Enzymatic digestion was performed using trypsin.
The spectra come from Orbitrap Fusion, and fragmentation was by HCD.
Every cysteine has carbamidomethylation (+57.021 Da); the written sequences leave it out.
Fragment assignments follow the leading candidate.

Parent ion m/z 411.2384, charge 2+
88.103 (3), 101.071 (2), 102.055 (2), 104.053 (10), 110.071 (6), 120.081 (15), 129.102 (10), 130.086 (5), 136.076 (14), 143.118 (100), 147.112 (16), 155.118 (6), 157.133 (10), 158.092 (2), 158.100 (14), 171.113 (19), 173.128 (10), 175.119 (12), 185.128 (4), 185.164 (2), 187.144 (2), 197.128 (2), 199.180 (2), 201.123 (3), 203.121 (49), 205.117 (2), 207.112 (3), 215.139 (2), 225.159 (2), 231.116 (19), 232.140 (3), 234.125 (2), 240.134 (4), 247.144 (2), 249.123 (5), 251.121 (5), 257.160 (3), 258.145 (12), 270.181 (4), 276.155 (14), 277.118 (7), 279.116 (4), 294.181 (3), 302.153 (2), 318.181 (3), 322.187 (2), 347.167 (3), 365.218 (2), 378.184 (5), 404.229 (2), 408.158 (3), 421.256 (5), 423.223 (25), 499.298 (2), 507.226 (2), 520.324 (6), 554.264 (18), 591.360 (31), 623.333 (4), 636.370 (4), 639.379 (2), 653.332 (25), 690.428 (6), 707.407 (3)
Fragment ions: a2 (203.12), y5 (591.36), b2 (231.12), immonium F (120.08), y1 (175.12), immonium M (104.05), y6 (690.43), y4 (520.32), y3 (421.26), int(AVF) (318.18), y2-17 (257.16), y3-17 (404.23), b3 (302.15), y1-17 (158.09)
Best match: MVAVFVR (high)
Calculated monoisotopic mass: 820.4629 Da
Mass error: -0.8 ppm
Share of listed intensity explained: 29%
Bonds covered: 5 of 6
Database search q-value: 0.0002
Neutral mass: 820.462 Da
Stretches of unproven order: F5-V6
Likely co-fragmented peptide: GIVMFEK (2+, m/z 412.22): y1 (147.11), b2 (171.11), b3 (270.18), y2 (276.16), y3 (423.22), y4 (554.26), y5 (653.33)